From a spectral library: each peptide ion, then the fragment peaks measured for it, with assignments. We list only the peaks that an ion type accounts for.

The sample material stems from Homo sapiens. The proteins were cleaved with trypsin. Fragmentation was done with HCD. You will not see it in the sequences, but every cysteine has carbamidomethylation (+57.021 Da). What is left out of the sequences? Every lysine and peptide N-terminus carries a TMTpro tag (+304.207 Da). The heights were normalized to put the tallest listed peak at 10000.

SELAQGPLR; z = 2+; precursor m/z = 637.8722
112.087; 1463 imm R-NH3
158.092; 1387 y1-NH3
175.119; 10000 y1
271.177; 940 y2-NH3
305.215; 3012 intact tag
368.229; 3348 y3-NH3
385.256; 1300 y3
392.248; 1290 b1
425.251; 4033 y4-NH3
442.275; 2519 y4
521.288; 3443 b2
553.310; 1332 y5-NH3
570.334; 1271 y5
624.346; 1340 y6-NH3
634.372; 3938 b3
641.374; 1336 y6
705.411; 3748 b4
754.454; 4838 y7
833.468; 3098 b5
883.501; 1321 y8
890.489; 3229 b6
Est. probability: 99%

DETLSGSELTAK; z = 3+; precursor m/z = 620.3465
305.215; 4705 intact tag
420.241; 4119 b1
451.320; 10000 y1
522.357; 3237 y2
549.285; 1255 b2
623.404; 2795 y3
632.323; 778 b3-H2O
647.366; 1349 y10-NH3^2
650.329; 2585 b3
763.416; 2081 b4
Est. probability: 99%